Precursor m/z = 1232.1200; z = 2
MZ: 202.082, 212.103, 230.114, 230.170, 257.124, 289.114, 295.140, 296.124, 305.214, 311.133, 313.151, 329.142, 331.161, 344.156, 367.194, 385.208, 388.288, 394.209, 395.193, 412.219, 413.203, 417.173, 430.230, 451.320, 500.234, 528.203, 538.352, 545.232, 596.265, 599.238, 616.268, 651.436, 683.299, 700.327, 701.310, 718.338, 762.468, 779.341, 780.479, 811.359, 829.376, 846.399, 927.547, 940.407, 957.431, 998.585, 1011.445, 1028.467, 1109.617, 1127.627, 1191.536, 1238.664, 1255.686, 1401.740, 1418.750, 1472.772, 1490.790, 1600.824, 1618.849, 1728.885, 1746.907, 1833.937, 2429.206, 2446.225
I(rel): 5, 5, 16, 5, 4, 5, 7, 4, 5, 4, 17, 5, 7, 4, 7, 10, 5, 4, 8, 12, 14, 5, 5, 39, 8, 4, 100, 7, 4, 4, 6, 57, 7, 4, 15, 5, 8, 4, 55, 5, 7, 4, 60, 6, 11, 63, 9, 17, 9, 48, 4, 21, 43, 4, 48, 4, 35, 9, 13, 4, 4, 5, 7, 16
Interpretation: QTTVSNSQQAYQEAFEISK[TMTpro]
Estimated confidence: 99%
PTMs: a TMTpro tag on K19
Elemental formula: C100[13C]7H168N26[15N]2O38
Calculated mass: 2462.2250 Da
Bond coverage: 14 of 18
Protein: 14-3-3 protein beta/alpha (Ywhab, P35213)
Location: 141-159
Neutral mass: 2462.225 Da
Stretches of unproven order: Q1-T2, S5-S7, Q9-A10
Annotated peaks:
m/z 202.082: int SN
m/z 212.103: b(2)-H2O
m/z 230.114: b(2)
m/z 257.124: int QQ
m/z 289.114: int SNS
m/z 305.214: tag ion
m/z 313.151: b(3)-H2O
m/z 331.161: b(3)
m/z 344.156: int SQQ
m/z 412.219: b(4)-H2O
m/z 413.203: b(4)-NH3
m/z 417.173: int SNSQ
m/z 430.230: b(4)
m/z 451.320: y(1)
m/z 500.234: b(5)-NH3
m/z 538.352: y(2)
m/z 651.436: y(3)
m/z 700.327: b(7)-H2O
m/z 701.310: b(7)-NH3
m/z 718.338: b(7)
m/z 762.468: y(4)-H2O
m/z 780.479: y(4)
m/z 829.376: b(8)-NH3
m/z 846.399: b(8)
m/z 927.547: y(5)
m/z 957.431: b(9)-NH3
m/z 998.585: y(6)
m/z 1028.467: b(10)-NH3
m/z 1109.617: y(7)-H2O
m/z 1127.627: y(7)
m/z 1191.536: b(11)-NH3
m/z 1238.664: y(8)-NH3
m/z 1255.686: y(8)
m/z 1418.750: y(9)
m/z 1472.772: y(10)-NH3
m/z 1600.824: y(11)-NH3
m/z 1728.885: y(12)-NH3

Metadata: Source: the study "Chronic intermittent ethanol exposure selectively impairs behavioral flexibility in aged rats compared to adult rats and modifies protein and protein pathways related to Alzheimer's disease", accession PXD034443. The sample originates from Rattus norvegicus. Sample conditions: material: hippocampus; time: young adult (8 weeks old at start); tmt mix: ethanol gavage and water gavage rats; fraction: 13. For digestion, trypsin was used. Instrument used: Q Exactive HF.